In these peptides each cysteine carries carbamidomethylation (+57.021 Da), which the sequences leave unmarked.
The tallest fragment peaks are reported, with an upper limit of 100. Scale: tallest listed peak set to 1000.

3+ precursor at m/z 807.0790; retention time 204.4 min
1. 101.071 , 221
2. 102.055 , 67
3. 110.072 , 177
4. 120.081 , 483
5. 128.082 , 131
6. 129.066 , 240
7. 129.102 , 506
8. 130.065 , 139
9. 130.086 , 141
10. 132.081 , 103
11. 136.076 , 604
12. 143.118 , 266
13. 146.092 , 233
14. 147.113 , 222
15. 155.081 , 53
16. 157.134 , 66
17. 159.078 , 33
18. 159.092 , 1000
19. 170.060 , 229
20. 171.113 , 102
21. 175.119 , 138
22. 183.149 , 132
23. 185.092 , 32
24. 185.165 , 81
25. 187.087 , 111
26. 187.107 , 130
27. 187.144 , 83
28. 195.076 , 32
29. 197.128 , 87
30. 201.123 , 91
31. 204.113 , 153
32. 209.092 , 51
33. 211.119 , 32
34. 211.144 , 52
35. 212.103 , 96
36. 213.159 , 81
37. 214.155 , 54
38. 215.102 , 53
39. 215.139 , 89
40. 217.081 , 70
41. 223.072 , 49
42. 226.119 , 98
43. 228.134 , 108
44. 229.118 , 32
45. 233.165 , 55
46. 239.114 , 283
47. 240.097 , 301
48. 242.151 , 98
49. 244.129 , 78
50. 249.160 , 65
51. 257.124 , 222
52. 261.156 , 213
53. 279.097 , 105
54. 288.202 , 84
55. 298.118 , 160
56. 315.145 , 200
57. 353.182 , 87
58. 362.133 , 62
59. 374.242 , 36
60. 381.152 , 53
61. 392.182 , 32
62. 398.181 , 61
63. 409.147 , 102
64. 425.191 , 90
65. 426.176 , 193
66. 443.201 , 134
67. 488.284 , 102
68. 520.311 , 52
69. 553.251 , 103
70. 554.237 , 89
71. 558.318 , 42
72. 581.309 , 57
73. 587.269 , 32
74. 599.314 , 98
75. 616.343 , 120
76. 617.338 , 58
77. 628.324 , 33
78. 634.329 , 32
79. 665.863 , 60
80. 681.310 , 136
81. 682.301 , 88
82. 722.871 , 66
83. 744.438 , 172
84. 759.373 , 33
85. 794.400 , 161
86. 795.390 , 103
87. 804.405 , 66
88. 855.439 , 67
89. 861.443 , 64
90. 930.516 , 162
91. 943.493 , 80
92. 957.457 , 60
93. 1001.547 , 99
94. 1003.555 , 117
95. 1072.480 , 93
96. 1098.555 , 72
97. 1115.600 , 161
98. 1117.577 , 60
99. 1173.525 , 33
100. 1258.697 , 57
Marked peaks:
| m/z | ion |
|---|---|
| 147.113 | y1 |
| 261.156 | y2 |
| 374.242 | y3 |
| 488.284 | y4 |
| 616.343 | y5 |
| 744.438 | y6 |
| 930.516 | y7 |
| 1001.547 | y8 |
| 1115.600 | y9 |
| 722.871 | y12++ |
| 804.405 | y13++ |
| 257.124 | b2 |
| 443.201 | b3 |
| 129.102 | y1-H2O |
| 130.086 | y1-NH3 |
| 244.129 | y2-NH3 |
| 599.314 | y5-NH3 |
| 1098.555 | y9-NH3 |
| 239.114 | b2-H2O |
| 240.097 | b2-NH3 |
| 425.191 | b3-H2O |
| 426.176 | b3-NH3 |
| 553.251 | b4-H2O |
| 554.237 | b4-NH3 |
| 681.310 | b5-H2O |
| 682.301 | b5-NH3 |
| 794.400 | b6-H2O |
| 795.390 | b6-NH3 |
| 957.457 | b7-H2O |
| 1072.480 | b8-H2O |
| 1173.525 | b9-H2O |
| 101.071 | a1 |
| 187.144 | int. TL-CO |
| 197.128 | int. TL-H2O |
| 214.155 | int. QL-CO |
| 215.139 | int. TL |
| 217.081 | int. DT |
| 228.134 | int. LN |
| 242.151 | int. QL |
| 279.097 | int. YD |
| 315.145 | int. QW |
| 392.182 | int. LYD |
| 136.076 | imm. Y |
| 159.092 | imm. W |
Possible identities:
- QQWQQLYDTLNAWKQNLNK (prob. 99%)
Calculated monoisotopic mass: 2418.2080 Da
Error: +2.9 ppm
Backbone bonds with an ion: 13 of 18
Species: Homo sapiens
Stretches of unproven order: Q4-L6, D8-L10

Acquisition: Biological source: Homo sapiens. Sample conditions: material: peripheral blood mononuclear cells; treatment: inflammatory stimulation; extract: cytoplasmic protein fraction; method: Q Exactive, shotgun LC-MS/MS. enzyme=trypsin. The peptide ions were fragmented by HCD.